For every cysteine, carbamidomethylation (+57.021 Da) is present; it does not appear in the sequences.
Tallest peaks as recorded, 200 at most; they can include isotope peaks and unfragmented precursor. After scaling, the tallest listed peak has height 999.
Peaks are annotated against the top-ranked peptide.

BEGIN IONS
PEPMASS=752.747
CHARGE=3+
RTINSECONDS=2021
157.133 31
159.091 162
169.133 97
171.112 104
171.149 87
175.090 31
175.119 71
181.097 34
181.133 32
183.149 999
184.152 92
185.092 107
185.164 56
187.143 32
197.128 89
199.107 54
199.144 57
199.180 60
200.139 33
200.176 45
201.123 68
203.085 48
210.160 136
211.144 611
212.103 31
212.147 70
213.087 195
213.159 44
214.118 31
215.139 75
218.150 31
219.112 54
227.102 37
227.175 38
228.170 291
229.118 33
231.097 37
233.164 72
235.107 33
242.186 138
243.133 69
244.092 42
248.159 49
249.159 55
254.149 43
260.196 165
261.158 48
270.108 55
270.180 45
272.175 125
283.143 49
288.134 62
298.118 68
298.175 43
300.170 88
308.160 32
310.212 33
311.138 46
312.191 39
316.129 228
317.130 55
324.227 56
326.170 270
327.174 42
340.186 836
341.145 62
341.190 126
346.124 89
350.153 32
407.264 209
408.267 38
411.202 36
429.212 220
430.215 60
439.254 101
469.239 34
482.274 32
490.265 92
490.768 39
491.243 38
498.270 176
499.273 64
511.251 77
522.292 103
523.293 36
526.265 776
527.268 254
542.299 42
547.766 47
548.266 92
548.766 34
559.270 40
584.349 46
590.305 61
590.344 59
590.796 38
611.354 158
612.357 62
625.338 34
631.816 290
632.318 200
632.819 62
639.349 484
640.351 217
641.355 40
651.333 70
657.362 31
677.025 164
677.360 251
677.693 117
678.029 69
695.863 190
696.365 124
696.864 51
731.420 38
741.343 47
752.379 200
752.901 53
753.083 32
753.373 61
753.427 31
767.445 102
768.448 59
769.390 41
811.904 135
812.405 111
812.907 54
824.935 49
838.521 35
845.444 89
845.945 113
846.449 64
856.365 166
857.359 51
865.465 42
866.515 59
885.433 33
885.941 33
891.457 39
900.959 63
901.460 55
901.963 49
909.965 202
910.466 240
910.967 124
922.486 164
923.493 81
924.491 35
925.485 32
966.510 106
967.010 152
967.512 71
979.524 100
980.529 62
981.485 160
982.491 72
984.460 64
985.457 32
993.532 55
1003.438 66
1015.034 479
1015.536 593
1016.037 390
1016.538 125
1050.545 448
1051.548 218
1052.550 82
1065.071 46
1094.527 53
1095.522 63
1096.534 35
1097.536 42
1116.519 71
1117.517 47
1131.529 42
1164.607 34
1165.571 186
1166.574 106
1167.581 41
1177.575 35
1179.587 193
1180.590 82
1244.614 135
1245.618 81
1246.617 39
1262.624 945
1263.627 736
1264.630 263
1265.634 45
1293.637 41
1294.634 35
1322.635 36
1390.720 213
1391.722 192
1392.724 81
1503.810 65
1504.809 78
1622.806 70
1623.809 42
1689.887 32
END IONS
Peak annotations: 260.20 (y2 +IK), 407.26 (y3 +F), 522.29 (y4 +D), 651.33 (y5 +E), 326.17 (y5++), 865.47 (y7 +LT), 922.49 (y8 +G), 993.53 (y9 +A), 1050.55 (y10 +G), 1165.57 (y11 +D), 1262.62 (y12 +P), 631.82 (y12++), 1390.72 (y13 +K), 695.86 (y13++), 1503.81 (y14 +I), 1689.89 (y15 +W), 845.44 (y15++), 909.97 (y16++ +E), 966.51 (y17++ +L), 1015.03 (y18++ +P), 677.03 (y18+++), 228.17 (b2 +KV), 866.52 (b7), 242.19 (y2-H2O), 1244.61 (y12-H2O), 900.96 (y16-H2O++), 210.16 (b2-H2O), 211.14 (b2-NH3), 200.18 (a2), 838.52 (a7), 244.09 (internal DGA), 270.11 (internal PDG), 310.21 (internal VPL), 340.19 (internal PLE), 341.15 (internal PDGA), 346.12 (internal TED), 411.20 (internal LEW-H2O), 429.21 (internal LEW), 439.25 (internal VPLE), 511.25 (internal PDGAGL), 526.27 (internal PLEW), 542.30 (internal LEWI), 639.35 (internal PLEWI), 767.45 (internal PLEWIK), 159.09 (W immonium), 212.15 (b2-NH3 iso1), 341.19 (internal PLE iso1), 408.27 (y3 iso1), 430.22 (internal LEW iso1), 523.29 (y4 iso1), 527.27 (internal PLEW iso1), 632.32 (y12++ iso1), 632.82 (y12++ iso2), 640.35 (internal PLEWI iso1), 641.36 (internal PLEWI iso2), 677.36 (y18+++ iso1), 677.69 (y18+++ iso2), 678.03 (y18+++ iso3), 696.37 (y13++ iso1), 696.86 (y13++ iso2), 768.45 (internal PLEWIK iso1), 845.95 (y15++ iso1), 846.45 (y15++ iso2), 901.46 (y16-H2O++ iso1), 901.96 (y16-H2O++ iso2), 910.47 (y16++ iso1), 910.97 (y16++ iso2), 923.49 (y8 iso1), 924.49 (y8 iso2), 967.01 (y17++ iso1), 967.51 (y17++ iso2), 1015.54 (y18++ iso1), 1016.04 (y18++ iso2), 1016.54 (y18++ iso3), 1051.55 (y10 iso1), 1052.55 (y10 iso2), 1166.57 (y11 iso1), 1167.58 (y11 iso2), 1245.62 (y12-H2O iso1), 1246.62 (y12-H2O iso2), 1263.63 (y12 iso1), 1264.63 (y12 iso2), 1265.63 (y12 iso3), 1391.72 (y13 iso1), 1392.72 (y13 iso2), 1504.81 (y14 iso1)
Sequences that fit:
- KVPLEWIKPDGAGLTEDFIK [99%]
Modifications: none | Elemental formula: C106H166N24O30 | Calculated mass: 2255.2202 Da | From protein: Pyrophosphate--fructose 6-phosphate 1-phosphotransferase (pfp, A3DCA6) | Residues: 365-384 | Protein's organism: Acetivibrio thermocellus | Observed mass: 2255.219 Da

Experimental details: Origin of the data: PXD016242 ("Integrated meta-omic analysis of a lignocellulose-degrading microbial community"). The sample: organism: SEM1b microbial consortium (Ruminiclostridium thermocellum, Coprothermobacter proteolyticus, Methanothermobacter thermautotrophicus and others); material: cells from culture; medium: spruce cellulose medium; time: 18 h. Digestion enzyme: trypsin. The instrument was Q Exactive, and the fragmentation method was HCD.